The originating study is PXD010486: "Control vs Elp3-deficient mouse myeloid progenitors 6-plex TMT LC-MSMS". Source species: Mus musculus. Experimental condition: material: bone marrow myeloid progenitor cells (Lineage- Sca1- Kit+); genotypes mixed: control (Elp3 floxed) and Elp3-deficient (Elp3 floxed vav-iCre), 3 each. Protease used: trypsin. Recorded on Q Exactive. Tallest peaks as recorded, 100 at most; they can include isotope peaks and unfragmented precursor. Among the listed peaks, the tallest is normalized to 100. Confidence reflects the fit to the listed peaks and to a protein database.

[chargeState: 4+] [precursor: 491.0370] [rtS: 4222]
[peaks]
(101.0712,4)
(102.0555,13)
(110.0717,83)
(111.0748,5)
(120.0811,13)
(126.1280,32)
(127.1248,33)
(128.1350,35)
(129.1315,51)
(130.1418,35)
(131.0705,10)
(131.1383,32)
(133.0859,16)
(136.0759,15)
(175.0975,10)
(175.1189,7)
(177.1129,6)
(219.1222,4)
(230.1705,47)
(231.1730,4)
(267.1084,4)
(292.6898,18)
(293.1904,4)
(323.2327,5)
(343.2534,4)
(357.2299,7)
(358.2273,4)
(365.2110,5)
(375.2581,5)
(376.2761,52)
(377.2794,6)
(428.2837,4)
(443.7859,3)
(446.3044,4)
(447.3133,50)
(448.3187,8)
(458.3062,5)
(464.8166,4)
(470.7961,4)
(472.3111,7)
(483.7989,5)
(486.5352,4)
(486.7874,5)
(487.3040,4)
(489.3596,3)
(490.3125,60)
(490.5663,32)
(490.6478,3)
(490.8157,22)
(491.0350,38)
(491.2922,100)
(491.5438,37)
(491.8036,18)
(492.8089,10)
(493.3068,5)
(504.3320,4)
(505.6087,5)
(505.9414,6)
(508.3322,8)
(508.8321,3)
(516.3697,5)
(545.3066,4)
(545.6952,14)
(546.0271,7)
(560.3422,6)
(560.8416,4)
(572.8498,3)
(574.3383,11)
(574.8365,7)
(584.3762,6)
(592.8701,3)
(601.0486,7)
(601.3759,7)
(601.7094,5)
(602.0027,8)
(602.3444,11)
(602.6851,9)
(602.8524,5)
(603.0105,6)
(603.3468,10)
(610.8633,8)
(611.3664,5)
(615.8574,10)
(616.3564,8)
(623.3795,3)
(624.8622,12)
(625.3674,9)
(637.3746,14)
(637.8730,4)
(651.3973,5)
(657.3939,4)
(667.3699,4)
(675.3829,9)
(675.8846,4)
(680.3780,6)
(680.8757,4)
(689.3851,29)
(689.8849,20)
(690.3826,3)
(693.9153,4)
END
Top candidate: (+229.16)-VIRDAVTYTEHAK(+229.16)
Match probability: 99%
Also possible: none found
Modified residues: a TMT 6/10/11-plex tag on the N-terminus and a TMT 6/10/11-plex tag on K13
Precursor mass error: +2.1 ppm
Matched intensity: 54%
Backbone bonds with an ion: 6 of 12
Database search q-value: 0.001
Precursor neutral mass: 1960.119 Da
Stretches of unproven order: V1-D4, A5-Y8
Labelled peaks: 102.0555 Imm-E, 110.0717 Imm-H, 111.0748 Imm-H iso1, 126.1280 reporter, 127.1248 reporter, 128.1350 reporter, 129.1315 reporter, 130.1418 reporter, 131.1383 reporter, 136.0759 Imm-Y, 230.1705 cleaved tag, 231.1730 cleaved tag iso1, 267.1084 int EH, 292.6898 y3++, 293.1904 y3++ iso1, 357.2299 b4++, 376.2761 y1+, 377.2794 y1+ iso1, 447.3133 y2+, 448.3187 y2+ iso1, 483.7989 b7-H2O++, 486.5352 precursor-H2O++++, 486.7874 precursor-NH3++++, 491.0350 precursor++++, 505.6087 b11+++, 505.9414 b11+++ iso1, 574.3383 b8++, 574.8365 b8++ iso1, 584.3762 y3+, 615.8574 b9-H2O++, 616.3564 b9-H2O++ iso1, 624.8622 b9++, 625.3674 b9++ iso1, 680.3780 b10-H2O++, 680.8757 b10-H2O++ iso1, 689.3851 b10++, 689.8849 b10++ iso1, 690.3826 b10++ iso2